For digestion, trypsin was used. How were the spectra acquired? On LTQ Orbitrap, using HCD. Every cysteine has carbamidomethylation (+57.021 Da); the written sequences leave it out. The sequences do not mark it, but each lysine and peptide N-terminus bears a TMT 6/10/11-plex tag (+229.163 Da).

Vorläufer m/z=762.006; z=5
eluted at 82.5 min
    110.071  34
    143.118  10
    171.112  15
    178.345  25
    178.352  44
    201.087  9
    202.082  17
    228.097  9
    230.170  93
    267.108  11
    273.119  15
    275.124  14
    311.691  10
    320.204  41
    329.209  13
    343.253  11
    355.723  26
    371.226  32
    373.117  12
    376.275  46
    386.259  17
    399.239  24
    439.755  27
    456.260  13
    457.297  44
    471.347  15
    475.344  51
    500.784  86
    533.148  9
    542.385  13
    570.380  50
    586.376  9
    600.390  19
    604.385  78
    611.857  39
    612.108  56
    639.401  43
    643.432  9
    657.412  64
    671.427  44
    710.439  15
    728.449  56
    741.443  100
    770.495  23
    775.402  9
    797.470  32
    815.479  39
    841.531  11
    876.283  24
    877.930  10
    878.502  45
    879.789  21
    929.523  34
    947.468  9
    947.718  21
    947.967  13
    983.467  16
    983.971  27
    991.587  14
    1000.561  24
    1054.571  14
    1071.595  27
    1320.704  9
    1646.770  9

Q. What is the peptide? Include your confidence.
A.
- LNLSASNAAVAELKPDCCIDDVIHHEVK (99%)

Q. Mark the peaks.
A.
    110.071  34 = immonium H
    143.118  10 = int. AV-28
    171.112  15 = int. AV
    178.345  25 = ?
    178.352  44 = ?
    201.087  9 = int. AE
    202.082  17 = int. SN
    228.097  9 = ?
    230.170  93 = intact tag
    267.108  11 = int. HE
    273.119  15 = int. ASN
    275.124  14 = int. HH
    311.691  10 = ?
    320.204  41 = ?
    329.209  13 = ?
    343.253  11 = b1
    355.723  26 = ?
    371.226  32 = y4^2+
    373.117  12 = int. PDC
    376.275  46 = y1
    386.259  17 = ?
    399.239  24 = ?
    439.755  27 = y5^2+
    456.260  13 = ?
    457.297  44 = b2
    471.347  15 = int. LK
    475.344  51 = y2
    500.784  86 = ?
    533.148  9 = int. PDCC
    542.385  13 = a3
    570.380  50 = b3
    586.376  9 = y3-18
    600.390  19 = int. ELK
    604.385  78 = y3
    611.857  39 = ?
    612.108  56 = ?
    639.401  43 = b4-18
    643.432  9 = ?
    657.412  64 = b4
    671.427  44 = int. AELK
    710.439  15 = b5-18
    728.449  56 = b5
    741.443  100 = y4
    770.495  23 = ?
    775.402  9 = ?
    797.470  32 = b6-18
    815.479  39 = b6
    841.531  11 = ?
    876.283  24 = ?
    877.930  10 = ?
    878.502  45 = y5
    879.789  21 = ?
    929.523  34 = b7
    947.468  9 = ?
    947.718  21 = ?
    947.967  13 = ?
    983.467  16 = y14^2+
    983.971  27 = y14^2+ iso1
    991.587  14 = y6
    1000.561  24 = b8
    1054.571  14 = b9-17
    1071.595  27 = b9
    1320.704  9 = y9
    1646.770  9 = ?